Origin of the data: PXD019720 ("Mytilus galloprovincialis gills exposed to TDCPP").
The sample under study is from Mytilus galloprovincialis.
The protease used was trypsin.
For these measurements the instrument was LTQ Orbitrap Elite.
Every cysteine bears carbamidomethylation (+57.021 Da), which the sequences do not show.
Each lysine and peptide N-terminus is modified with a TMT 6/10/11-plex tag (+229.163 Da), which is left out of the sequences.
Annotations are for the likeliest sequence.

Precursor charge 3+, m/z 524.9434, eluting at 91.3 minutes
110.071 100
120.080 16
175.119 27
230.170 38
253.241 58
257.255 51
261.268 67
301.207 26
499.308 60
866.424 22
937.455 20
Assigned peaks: 175.12 -> y1, 866.42 -> y8, 937.46 -> y9, 301.21 -> b1, 499.31 -> b3, 110.07 -> H immonium, 120.08 -> F immonium, 230.17 -> whole tag
Candidate sequences: {"APTHAGGLFAMDR": 0.90}
Modified residues: only the fixed ones | Elemental formula: C66[13C]4H110N19[15N]O19S | Monoisotopic mass: 1571.8081 Da | Matched intensity: 64% | Bond coverage: 5 of 12 | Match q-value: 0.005 | Protein: Polypeptide N-acetylgalactosaminyltransferase (MGAL_10B046217, A0A8B6DJV6) | Location: 342-354 | Neutral mass: 1571.808 Da